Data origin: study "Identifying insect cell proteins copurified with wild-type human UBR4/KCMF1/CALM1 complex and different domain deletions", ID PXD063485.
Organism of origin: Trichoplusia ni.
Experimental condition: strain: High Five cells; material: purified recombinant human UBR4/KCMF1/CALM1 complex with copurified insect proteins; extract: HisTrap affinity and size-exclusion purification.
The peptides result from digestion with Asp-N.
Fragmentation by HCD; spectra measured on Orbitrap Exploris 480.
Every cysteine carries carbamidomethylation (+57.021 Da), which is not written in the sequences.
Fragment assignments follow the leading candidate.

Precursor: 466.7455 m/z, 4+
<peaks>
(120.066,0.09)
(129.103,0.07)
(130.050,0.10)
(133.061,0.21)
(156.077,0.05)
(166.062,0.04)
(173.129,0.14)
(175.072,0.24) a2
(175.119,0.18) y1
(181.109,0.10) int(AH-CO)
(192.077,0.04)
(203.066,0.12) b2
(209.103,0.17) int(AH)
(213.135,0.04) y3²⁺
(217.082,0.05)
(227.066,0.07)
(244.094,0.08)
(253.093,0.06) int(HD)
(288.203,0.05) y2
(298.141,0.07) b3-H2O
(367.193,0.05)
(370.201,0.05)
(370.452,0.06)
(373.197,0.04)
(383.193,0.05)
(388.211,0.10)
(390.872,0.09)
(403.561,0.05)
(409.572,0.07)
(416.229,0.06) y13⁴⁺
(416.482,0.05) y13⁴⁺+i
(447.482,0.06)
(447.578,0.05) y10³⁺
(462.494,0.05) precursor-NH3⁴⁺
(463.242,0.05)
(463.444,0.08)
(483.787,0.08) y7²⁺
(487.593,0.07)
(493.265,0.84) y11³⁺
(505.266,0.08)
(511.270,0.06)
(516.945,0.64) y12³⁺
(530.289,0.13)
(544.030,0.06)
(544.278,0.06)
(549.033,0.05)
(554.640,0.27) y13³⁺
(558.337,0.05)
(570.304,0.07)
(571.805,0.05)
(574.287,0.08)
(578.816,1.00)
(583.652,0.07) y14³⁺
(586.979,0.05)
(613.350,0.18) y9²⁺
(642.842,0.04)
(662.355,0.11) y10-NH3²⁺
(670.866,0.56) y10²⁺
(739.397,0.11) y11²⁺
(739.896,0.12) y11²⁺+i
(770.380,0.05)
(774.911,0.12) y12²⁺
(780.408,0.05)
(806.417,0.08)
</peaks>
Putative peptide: DSLAHDMKRKEQHIR (confident, 99%)
Modifications: none | Elemental formula: C77H130N28O24S | Calculated mass: 1862.9533 Da | Error: -0.2 ppm | Share of listed intensity explained: 54% | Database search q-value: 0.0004 | Species: Trichoplusia ni